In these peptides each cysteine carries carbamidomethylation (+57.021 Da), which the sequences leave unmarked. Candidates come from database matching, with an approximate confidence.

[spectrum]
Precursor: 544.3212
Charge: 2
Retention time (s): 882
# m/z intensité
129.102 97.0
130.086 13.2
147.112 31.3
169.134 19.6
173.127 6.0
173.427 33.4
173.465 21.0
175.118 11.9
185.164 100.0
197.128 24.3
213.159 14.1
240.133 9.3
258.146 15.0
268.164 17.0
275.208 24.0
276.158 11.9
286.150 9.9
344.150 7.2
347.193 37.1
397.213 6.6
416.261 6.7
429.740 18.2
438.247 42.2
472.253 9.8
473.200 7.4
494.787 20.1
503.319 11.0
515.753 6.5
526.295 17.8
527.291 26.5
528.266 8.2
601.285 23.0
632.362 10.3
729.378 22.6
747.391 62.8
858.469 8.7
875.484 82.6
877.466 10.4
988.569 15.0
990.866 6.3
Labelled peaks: a_2 (185.164); y_1-H2O (129.102); y_7 (875.484); y_6 (747.391); y_7++ (438.247); y_1 (147.112); y_2 (275.208); y_6-H2O (729.378); y_8++ (494.787); int EK (258.146); y_8 (988.569); b_2 (213.159); y_1-NH3 (130.086); y_4 (503.319); y_5 (632.362); int EK-H2O (240.133)
Candidate: VIKDEVEKK (confident)
Elemental formula: C48H86N12O16
Error: -0.6 ppm
Intensity explained: 62%
Bonds covered: 7 of 8
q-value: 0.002
From protein: Uncharacterized protein (HMPREF0397_0092, D5RA57)
Protein positions: 161-169
Observed mass: 1086.628 Da
Order taken from the database: V6-E7

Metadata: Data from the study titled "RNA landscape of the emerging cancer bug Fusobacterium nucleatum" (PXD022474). Species: Fusobacterium nucleatum subsp. nucleatum ATCC 23726. The sample: strain: ATCC 23726. Digested with trypsin. Precursors were fragmented using HCD; instrument: Orbitrap Fusion.